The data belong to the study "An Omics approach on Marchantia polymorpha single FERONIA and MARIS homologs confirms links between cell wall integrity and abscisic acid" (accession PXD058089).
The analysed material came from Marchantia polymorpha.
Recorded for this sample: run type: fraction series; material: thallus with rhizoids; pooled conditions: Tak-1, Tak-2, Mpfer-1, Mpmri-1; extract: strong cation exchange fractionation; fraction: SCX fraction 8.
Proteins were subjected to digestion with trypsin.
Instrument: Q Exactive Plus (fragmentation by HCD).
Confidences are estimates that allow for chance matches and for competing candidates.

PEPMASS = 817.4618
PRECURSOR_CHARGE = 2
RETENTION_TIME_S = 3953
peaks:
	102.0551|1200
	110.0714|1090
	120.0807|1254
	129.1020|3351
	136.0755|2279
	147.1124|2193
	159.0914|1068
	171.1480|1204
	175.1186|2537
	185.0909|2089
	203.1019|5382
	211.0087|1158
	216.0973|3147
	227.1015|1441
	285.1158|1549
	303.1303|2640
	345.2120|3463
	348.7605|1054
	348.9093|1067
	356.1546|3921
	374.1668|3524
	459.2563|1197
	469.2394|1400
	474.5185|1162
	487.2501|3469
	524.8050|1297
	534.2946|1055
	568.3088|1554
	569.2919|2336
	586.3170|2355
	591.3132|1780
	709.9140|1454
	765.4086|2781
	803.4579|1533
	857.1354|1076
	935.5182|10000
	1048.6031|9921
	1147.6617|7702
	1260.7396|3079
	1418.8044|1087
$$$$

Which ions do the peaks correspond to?
147.1124 (y1 +K), 345.2120 (y3 +PT), 765.4086 (y6 +YKE), 935.5182 (y8 +GI), 1048.6031 (y9 +I), 524.8050 (y9++), 1147.6617 (y10 +V), 1260.7396 (y11 +L), 1418.8044 (y13 +SA), 709.9140 (y13++), 216.0973 (b2 +TN), 303.1303 (b3 +S), 374.1668 (b4 +A), 487.2501 (b5 +L), 586.3170 (b6 +V), 129.1020 (y1-H2O), 459.2563 (y8-H2O++), 285.1158 (b3-H2O), 356.1546 (b4-H2O), 469.2394 (b5-H2O), 568.3088 (b6-H2O), 569.2919 (b6-NH3), 227.1015 (internal EP), 534.2946 (internal IYKE), 102.0551 (Imm-E), 136.0755 (Imm-Y)

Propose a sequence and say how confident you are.
TNSALVIGIYKEPTK
Estimated confidence: high, 99%

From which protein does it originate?
Profilin (AXG93_2139s1040, A0A176WLP3), residues 92 to 106.

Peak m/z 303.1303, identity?
The ion b3 accounts for m/z 303.1303: the first 3 residues (TNS), charge 1+.

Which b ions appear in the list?
b2, b3, b4, b5 and b6.